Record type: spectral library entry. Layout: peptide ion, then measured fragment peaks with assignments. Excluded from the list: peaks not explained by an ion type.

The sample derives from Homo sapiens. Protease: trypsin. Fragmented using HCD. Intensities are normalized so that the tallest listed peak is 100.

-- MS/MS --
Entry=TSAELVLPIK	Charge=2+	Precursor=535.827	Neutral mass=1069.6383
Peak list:
102.055(22.5) E immonium
129.102(33.2) y1-H2O
130.086(42.6) y1-NH3
147.113(75.3) y1
161.092(78.5) a2
171.076(44.1) b2-H2O
189.088(43.5) b2
242.114(34.8) b3-H2O
260.200(15.8) y2
357.250(100.0) y3
470.333(39.2) y4
569.406(30.3) y5
682.486(45.8) y6
811.528(48.9) y7
882.563(58.5) y8
Estimated confidence: very strong

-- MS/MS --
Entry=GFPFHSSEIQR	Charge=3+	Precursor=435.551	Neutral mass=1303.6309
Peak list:
110.071(32.4) H immonium
120.081(100.0) F immonium
158.093(4.1) y1-NH3
175.119(33.4) y1
177.102(58.1) a2
205.096(6.5) b2
285.132(6.5) internal-FH
303.179(4.3) y2
367.521(5.3) y9+++
382.190(6.0) internal-PFH
416.261(7.5) y3
419.711(9.8) y7-H2O++
428.717(22.6) y7++
493.246(4.1) y8-H2O++
502.249(5.5) y8++
545.307(4.1) y4
550.778(8.0) y9++
632.334(8.0) y5
719.368(28.7) y6
856.427(12.7) y7
Estimated confidence: very strong